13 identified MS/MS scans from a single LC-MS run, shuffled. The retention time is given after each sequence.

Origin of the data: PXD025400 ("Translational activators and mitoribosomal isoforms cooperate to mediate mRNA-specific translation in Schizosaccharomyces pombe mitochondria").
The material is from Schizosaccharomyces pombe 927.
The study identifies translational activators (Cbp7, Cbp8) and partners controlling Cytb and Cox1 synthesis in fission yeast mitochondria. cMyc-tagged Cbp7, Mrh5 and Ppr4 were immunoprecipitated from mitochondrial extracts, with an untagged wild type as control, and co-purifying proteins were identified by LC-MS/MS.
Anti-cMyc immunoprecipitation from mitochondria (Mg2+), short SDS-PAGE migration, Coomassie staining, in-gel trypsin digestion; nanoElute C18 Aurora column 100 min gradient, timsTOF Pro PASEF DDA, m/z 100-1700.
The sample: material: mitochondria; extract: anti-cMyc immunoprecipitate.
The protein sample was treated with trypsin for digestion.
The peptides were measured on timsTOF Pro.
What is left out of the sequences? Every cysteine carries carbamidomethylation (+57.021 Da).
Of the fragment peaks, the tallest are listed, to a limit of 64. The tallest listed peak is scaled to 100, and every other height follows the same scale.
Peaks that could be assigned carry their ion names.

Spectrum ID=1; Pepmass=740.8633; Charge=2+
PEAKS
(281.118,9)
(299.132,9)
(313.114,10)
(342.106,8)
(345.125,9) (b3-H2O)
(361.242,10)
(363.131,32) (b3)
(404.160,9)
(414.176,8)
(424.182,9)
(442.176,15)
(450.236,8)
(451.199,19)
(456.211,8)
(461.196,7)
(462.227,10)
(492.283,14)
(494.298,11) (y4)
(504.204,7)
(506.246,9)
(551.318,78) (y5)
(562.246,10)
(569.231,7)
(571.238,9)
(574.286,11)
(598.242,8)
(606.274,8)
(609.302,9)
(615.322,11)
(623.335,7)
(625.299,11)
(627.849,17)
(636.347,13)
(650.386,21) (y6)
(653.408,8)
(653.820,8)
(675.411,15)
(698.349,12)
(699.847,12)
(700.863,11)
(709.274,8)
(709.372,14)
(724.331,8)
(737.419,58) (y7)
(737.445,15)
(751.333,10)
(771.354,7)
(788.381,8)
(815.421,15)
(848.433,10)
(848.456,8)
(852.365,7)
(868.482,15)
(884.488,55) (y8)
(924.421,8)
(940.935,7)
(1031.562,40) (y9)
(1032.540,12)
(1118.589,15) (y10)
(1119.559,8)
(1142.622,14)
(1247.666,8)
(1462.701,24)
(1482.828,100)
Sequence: M[Oxidation]SQSFFSVGYIAK
Conf.: 0.99
Other contenders: n/a
RT (min): 75.2

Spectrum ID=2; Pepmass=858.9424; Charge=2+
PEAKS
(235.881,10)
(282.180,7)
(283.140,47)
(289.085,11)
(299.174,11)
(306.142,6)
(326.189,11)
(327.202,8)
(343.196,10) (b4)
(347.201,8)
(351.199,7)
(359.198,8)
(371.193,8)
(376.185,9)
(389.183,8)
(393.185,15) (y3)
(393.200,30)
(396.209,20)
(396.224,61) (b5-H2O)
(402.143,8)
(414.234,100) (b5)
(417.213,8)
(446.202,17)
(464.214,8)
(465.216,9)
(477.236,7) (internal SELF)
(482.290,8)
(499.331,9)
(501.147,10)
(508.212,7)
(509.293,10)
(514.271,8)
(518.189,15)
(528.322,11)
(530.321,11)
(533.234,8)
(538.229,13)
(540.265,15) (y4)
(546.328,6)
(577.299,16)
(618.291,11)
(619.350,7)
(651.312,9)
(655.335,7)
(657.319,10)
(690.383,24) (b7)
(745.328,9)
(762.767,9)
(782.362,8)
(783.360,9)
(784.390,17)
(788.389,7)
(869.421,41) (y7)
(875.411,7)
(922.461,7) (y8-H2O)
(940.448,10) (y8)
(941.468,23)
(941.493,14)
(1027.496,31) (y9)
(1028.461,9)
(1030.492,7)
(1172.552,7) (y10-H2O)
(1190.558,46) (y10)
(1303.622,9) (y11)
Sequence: AAISAIYSASELFMSR
Conf.: 0.99
Other contenders: n/a
RT (min): 94.2

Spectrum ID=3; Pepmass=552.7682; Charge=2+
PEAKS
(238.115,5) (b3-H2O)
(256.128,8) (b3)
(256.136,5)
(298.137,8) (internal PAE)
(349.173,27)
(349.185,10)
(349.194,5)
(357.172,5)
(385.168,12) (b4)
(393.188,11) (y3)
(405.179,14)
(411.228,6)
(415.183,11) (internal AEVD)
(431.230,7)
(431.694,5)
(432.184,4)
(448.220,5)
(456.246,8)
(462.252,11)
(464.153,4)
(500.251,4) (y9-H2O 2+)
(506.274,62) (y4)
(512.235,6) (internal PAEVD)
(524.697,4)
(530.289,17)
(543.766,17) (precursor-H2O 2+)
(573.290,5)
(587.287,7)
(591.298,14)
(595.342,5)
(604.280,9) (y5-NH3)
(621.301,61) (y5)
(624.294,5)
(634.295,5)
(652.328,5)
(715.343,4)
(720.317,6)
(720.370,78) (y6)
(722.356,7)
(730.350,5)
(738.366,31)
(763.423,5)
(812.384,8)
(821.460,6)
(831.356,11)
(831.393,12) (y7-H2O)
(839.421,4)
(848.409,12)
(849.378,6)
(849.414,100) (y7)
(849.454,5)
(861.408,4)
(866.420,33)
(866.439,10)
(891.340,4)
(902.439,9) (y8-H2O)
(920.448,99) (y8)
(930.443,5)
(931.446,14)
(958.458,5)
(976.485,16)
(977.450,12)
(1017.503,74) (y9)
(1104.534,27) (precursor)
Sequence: SPAEVDIMSR
Conf.: 0.99
Other contenders: n/a
RT (min): 52.6

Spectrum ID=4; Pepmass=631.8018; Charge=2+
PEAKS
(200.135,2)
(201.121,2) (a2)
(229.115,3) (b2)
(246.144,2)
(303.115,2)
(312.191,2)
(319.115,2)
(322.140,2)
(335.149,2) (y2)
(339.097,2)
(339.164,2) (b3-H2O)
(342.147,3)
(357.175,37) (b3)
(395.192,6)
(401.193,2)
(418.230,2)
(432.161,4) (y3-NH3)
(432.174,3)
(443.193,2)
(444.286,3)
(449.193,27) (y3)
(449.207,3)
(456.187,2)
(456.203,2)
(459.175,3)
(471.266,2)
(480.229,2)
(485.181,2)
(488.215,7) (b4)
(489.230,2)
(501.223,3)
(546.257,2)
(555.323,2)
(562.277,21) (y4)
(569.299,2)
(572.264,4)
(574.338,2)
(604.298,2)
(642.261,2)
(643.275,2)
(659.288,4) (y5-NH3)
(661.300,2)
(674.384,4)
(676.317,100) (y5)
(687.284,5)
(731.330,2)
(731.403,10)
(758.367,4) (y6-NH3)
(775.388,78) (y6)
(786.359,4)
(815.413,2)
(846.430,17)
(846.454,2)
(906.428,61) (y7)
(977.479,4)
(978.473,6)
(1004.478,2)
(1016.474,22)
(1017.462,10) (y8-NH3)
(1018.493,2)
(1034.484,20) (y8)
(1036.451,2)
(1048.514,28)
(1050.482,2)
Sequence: DLQMVNINCR
Conf.: 0.99
Other contenders: n/a
RT (min): 61.1

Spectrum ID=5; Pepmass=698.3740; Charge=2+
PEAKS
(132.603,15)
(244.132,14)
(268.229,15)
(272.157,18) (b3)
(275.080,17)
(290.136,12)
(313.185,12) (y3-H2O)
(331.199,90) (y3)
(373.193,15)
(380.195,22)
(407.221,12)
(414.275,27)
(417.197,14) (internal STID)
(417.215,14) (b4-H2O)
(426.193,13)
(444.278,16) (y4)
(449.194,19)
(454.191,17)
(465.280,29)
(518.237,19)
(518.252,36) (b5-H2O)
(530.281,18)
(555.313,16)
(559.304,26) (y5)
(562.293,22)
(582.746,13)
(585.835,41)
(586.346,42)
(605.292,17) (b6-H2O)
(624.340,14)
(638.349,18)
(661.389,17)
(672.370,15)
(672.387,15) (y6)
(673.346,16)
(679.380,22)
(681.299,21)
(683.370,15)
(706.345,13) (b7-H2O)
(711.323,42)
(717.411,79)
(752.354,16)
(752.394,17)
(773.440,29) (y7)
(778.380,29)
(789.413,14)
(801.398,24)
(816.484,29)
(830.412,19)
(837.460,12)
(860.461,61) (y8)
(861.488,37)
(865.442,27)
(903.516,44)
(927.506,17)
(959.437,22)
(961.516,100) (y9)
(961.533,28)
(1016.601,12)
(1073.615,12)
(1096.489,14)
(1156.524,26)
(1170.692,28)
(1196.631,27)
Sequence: SIAYTSTIDIPSK
Conf.: 0.99
Other contenders: n/a
RT (min): 64.1

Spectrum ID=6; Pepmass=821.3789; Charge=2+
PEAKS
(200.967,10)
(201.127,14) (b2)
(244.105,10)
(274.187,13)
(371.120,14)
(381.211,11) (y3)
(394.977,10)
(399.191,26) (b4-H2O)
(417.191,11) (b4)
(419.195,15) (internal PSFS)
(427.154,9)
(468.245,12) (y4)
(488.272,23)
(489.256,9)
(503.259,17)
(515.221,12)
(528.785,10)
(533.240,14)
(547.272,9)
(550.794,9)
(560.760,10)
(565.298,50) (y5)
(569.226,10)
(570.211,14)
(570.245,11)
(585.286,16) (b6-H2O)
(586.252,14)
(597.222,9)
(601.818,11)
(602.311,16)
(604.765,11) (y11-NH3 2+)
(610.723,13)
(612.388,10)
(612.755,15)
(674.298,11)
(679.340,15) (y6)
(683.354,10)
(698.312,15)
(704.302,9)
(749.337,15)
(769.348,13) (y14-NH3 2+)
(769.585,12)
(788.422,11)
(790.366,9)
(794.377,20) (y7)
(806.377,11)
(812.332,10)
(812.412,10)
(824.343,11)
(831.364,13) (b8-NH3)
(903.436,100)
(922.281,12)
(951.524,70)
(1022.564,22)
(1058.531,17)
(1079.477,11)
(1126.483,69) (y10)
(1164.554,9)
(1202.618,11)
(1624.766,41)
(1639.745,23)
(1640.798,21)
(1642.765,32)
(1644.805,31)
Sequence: SLSEVSNMDNPSFSK
Conf.: 0.99
Other contenders: n/a
RT (min): 58.9

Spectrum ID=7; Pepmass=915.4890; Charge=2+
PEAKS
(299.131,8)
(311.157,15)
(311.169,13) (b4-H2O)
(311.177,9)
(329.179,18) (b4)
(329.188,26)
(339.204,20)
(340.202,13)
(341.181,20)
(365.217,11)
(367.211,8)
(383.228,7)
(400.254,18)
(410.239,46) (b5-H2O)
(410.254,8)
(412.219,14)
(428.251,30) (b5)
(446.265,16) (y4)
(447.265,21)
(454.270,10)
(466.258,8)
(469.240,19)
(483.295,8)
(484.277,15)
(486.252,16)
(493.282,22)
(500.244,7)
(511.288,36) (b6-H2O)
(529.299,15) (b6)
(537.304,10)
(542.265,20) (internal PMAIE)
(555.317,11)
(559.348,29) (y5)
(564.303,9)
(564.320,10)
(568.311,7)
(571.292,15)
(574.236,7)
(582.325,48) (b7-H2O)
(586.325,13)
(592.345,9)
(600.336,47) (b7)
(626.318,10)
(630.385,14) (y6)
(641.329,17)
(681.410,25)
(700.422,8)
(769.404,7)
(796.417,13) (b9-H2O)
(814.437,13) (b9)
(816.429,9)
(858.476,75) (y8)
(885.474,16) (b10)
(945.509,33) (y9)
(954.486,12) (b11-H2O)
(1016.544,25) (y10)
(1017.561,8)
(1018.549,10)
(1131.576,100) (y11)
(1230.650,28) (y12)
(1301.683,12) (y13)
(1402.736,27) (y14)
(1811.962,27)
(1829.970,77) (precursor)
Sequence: LGASVTAVDASPMAIEVAK
Conf.: 0.99
Other contenders: n/a
RT (min): 76.3

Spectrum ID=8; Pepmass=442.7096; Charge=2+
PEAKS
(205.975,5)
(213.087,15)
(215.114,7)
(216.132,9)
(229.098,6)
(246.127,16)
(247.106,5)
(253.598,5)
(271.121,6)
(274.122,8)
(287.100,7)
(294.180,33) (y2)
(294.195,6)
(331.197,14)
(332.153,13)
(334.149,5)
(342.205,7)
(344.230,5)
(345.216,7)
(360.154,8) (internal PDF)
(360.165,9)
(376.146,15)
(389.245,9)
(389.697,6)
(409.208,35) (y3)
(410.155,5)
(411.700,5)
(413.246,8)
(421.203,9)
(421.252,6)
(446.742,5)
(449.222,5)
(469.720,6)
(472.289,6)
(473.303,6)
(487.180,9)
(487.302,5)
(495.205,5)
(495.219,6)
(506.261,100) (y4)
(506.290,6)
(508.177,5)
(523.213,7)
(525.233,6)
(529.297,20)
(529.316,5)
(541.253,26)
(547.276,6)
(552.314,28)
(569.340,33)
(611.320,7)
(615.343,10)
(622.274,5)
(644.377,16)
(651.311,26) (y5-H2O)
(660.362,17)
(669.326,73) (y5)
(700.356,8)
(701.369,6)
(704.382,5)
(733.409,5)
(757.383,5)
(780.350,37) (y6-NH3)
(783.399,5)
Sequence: SQYPDFK
Conf.: 0.95
Other contenders: n/a
RT (min): 42.1

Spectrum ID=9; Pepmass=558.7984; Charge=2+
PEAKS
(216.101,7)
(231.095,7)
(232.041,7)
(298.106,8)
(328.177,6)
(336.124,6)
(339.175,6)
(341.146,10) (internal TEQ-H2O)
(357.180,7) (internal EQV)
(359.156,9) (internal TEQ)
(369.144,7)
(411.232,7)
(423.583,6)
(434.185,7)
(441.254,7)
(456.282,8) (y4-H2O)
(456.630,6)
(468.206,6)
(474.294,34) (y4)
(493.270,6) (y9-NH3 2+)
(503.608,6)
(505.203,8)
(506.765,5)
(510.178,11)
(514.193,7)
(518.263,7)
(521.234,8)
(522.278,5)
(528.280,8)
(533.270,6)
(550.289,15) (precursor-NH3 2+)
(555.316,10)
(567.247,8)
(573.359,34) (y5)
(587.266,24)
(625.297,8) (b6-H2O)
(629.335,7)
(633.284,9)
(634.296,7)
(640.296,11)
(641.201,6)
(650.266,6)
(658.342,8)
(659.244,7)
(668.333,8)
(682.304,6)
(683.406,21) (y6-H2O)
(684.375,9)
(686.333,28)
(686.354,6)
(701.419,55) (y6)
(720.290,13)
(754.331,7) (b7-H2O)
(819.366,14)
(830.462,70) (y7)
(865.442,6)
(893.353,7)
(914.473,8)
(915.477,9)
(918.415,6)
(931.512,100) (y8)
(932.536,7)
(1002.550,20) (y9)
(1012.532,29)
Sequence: NATEQVEVVK
Conf.: 0.99
Other contenders: n/a
RT (min): 38.5

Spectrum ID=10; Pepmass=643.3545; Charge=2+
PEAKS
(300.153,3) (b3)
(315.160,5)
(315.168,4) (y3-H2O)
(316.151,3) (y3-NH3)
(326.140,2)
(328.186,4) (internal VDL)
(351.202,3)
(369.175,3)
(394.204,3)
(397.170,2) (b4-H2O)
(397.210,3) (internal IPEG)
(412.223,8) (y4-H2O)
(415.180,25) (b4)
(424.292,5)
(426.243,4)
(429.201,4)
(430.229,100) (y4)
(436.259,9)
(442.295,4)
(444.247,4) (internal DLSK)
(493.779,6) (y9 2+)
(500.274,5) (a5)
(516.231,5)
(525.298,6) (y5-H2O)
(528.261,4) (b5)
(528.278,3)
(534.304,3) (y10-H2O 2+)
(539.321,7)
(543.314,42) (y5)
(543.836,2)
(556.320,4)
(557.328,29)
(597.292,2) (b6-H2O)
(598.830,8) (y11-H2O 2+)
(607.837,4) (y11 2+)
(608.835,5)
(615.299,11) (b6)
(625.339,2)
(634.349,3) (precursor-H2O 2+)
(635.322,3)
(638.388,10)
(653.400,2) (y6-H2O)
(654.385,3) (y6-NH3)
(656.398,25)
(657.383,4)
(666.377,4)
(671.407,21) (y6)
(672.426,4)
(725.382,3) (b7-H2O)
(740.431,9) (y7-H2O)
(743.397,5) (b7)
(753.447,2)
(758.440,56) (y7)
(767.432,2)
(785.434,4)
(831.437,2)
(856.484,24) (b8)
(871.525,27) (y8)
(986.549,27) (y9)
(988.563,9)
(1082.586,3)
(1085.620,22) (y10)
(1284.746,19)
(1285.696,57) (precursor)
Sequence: AEVDLSKIPEGK
Conf.: 0.99
Other contenders: n/a
RT (min): 52.5

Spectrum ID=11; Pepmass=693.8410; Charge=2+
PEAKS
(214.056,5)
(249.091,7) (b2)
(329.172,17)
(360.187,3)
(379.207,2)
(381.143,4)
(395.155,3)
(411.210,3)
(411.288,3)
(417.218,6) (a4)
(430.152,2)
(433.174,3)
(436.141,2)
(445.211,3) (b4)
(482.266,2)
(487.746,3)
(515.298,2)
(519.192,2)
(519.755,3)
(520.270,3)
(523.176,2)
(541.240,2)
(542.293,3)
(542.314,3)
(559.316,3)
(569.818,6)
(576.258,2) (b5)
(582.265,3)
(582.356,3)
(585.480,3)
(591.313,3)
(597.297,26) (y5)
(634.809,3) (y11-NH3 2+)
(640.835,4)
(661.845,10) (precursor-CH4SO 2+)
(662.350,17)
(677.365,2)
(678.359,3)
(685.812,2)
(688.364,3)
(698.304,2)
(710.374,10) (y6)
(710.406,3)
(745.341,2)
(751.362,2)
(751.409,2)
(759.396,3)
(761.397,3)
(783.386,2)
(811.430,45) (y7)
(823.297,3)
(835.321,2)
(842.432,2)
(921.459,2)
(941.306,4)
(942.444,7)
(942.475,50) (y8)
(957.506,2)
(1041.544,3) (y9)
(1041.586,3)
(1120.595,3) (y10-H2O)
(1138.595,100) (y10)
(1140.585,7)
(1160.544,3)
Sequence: TM[Oxidation]PVMTIYTASR
Conf.: 0.99
Other contenders: n/a
RT (min): 59.0

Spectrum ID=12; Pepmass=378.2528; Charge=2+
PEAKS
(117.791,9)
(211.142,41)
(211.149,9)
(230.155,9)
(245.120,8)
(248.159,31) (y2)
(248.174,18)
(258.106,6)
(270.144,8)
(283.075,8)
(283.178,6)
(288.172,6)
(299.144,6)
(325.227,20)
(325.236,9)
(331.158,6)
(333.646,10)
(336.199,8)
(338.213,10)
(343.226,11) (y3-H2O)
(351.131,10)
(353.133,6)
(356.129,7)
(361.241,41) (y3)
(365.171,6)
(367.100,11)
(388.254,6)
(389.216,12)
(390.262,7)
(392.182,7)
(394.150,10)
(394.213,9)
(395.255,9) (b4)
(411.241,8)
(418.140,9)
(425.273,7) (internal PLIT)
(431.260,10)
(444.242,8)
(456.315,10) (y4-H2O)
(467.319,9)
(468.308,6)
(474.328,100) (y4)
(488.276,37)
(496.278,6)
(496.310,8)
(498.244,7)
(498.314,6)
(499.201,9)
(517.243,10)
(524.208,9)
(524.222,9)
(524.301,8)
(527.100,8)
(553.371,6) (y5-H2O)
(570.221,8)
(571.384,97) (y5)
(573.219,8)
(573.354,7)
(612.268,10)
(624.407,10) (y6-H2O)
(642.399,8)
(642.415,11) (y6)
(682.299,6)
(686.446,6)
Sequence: IAPLITK
Conf.: 0.99
Other contenders: n/a
RT (min): 47.3

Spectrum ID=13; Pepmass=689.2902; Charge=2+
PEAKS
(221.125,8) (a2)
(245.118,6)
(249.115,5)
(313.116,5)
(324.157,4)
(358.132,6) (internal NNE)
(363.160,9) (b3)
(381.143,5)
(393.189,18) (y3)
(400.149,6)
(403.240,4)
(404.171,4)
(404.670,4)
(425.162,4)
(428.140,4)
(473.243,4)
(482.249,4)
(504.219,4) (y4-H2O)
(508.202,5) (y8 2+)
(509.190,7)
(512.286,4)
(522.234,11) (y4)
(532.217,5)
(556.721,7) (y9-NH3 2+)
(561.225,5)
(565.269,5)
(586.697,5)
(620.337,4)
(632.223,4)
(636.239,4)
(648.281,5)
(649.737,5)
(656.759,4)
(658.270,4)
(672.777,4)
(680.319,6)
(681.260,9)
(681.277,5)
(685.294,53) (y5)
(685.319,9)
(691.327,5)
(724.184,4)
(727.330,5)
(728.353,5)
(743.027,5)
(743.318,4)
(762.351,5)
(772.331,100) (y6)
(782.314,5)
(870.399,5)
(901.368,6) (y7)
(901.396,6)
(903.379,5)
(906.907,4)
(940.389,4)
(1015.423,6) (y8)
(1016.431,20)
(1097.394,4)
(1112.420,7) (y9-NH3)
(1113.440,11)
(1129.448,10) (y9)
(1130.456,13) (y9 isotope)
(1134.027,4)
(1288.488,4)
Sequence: TFNNESYEMSR
Conf.: 0.99
Other contenders: n/a
RT (min): 43.7